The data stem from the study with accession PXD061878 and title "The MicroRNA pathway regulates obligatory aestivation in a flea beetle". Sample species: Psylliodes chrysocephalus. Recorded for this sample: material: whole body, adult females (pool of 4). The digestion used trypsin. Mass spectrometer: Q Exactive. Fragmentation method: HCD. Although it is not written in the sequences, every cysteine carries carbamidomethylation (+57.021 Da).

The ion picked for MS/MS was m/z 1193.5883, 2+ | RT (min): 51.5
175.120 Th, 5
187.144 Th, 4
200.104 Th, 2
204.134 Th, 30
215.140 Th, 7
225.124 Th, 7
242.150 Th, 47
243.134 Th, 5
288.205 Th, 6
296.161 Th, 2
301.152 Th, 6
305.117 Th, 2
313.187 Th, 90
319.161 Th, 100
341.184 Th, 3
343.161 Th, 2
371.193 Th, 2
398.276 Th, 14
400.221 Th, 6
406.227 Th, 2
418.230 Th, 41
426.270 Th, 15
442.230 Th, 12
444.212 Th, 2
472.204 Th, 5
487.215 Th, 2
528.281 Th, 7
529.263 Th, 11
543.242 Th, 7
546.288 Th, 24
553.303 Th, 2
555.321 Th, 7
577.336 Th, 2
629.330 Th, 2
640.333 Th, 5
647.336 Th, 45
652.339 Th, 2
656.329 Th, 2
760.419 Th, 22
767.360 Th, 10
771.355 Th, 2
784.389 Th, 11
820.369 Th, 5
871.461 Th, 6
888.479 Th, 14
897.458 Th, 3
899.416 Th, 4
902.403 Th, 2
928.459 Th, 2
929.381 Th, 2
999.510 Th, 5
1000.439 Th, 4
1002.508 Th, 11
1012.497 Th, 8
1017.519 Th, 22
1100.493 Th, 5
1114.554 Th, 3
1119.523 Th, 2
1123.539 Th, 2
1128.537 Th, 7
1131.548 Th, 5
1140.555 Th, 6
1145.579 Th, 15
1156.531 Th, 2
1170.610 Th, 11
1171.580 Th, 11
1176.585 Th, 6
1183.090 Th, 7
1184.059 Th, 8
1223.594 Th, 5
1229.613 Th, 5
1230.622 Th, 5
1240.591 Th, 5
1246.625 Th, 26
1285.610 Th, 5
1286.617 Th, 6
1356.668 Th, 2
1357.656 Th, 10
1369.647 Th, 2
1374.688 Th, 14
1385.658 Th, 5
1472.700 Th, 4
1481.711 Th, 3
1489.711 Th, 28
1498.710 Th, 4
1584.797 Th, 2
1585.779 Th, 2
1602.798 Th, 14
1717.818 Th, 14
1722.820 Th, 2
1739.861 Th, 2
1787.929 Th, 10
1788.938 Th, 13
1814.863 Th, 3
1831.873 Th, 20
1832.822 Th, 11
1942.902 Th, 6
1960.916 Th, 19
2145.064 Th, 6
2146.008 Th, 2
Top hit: IQAIENDLDQTQEQLTQVN(+0.98)GK - firm
Modified residues: deamidation on N19
Molecular formula: C99H164N28O40
Precursor mass error: -1.6 ppm
Bonds covered: 18 of 20
Protein's organism: Psylliodes chrysocephalus
Residues the ladder does not order: I1-Q2, G20-K21
Fragment annotation:
| m/z | ion |
|---|---|
| 187.144 | LT-CO internal |
| 200.104 | QA internal |
| 204.134 | y(2) |
| 215.140 | LT internal |
| 225.124 | b(2)-NH3 |
| 242.150 | b(2) |
| 243.134 | IE internal |
| 296.161 | b(3)-NH3 |
| 301.152 | y(3)-H2O |
| 313.187 | b(3) |
| 319.161 | y(3) |
| 343.161 | NDL internal |
| 371.193 | EQL internal |
| 398.276 | a(4) |
| 400.221 | y(4)-H2O |
| 418.230 | y(4) |
| 426.270 | b(4) |
| 442.230 | QAIE internal |
| 444.212 | TQVN(+0.98) internal |
| 472.204 | IEND internal |
| 487.215 | QTQE internal |
| 529.263 | y(5)-NH3 |
| 546.288 | y(5) |
| 629.330 | y(6)-H2O |
| 647.336 | y(6) |
| 760.419 | y(7) |
| 767.360 | b(7)-NH3 |
| 784.389 | b(7) |
| 871.461 | y(8)-NH3 |
| 888.479 | y(8) |
| 897.458 | b(8) |
| 999.510 | y(9)-H2O |
| 1012.497 | b(9) |
| 1017.519 | y(9) |
| 1123.539 | b(10)-NH3 |
| 1140.555 | b(10) |
| 1145.579 | y(10) |
| 1223.594 | b(11)-H2O |
| 1229.613 | y(11)-NH3 |
| 1230.622 | y(11)-NH3 13C |
| 1246.625 | y(11) |
| 1356.668 | y(12)-H2O |
| 1357.656 | y(12)-NH3 |
| 1369.647 | b(12) |
| 1374.688 | y(12) |
| 1472.700 | y(13)-NH3 |
| 1489.711 | y(13) |
| 1498.710 | b(13) |
| 1584.797 | y(14)-H2O |
| 1585.779 | y(14)-NH3 |
| 1602.798 | y(14) |
| 1717.818 | y(15) |
| 1722.820 | b(15)-NH3 |
| 1739.861 | b(15) |
| 1831.873 | y(16) |
| 1942.902 | y(17)-H2O |
| 1960.916 | y(17) |